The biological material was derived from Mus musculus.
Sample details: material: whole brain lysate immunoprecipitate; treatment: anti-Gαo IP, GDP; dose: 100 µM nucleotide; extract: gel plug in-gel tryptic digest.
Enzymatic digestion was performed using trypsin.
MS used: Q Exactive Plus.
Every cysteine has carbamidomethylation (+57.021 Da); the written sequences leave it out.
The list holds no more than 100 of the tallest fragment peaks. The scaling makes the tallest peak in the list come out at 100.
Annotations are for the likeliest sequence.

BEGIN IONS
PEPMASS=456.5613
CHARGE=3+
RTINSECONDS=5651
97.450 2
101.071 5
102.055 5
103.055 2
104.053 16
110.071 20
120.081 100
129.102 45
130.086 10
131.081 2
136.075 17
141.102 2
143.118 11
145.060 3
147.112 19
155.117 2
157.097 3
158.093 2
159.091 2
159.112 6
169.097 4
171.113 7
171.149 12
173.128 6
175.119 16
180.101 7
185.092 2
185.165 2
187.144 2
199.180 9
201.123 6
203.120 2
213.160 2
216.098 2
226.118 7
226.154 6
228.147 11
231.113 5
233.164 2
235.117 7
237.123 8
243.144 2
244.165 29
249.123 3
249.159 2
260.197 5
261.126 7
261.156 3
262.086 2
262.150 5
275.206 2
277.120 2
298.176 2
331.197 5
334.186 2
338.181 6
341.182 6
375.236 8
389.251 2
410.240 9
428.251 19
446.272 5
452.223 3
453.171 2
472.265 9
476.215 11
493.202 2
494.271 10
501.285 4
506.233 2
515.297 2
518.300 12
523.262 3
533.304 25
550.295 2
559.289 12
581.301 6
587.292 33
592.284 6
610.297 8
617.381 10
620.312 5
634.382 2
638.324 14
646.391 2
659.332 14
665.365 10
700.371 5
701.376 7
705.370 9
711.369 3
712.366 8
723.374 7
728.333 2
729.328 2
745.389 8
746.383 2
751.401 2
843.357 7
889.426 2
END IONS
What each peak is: 104.053 imm. M; 120.081 imm. F; 129.102 y1-H2O; 130.086 y1-NH3; 147.112 y1; 157.097 y3-H2O++; 226.154 y2-H2O; 244.165 y2; 261.126 b2; 331.197 y3; 410.240 y4-H2O; 428.251 y4; 476.215 b4; 559.289 y5; 745.389 y7
Assignment: IM[Oxidation]NTFSVMPSPK [99%]
Calculated mass: 1366.6625 Da | Precursor mass error: -0.3 ppm | Bonds covered: 8 of 11 | Neutral mass: 1366.662 Da | Order not fixed by the main ion series: I1-M2, N3-T4, S6-V7
Another precursor seems to contribute: RAPFDLFENKK, charge 3, m/z 455.58; its peaks: 228.147 b2; 275.206 y2; 389.251 y3; 472.265 b4; 587.292 b5; 665.365 y5; 700.371 b6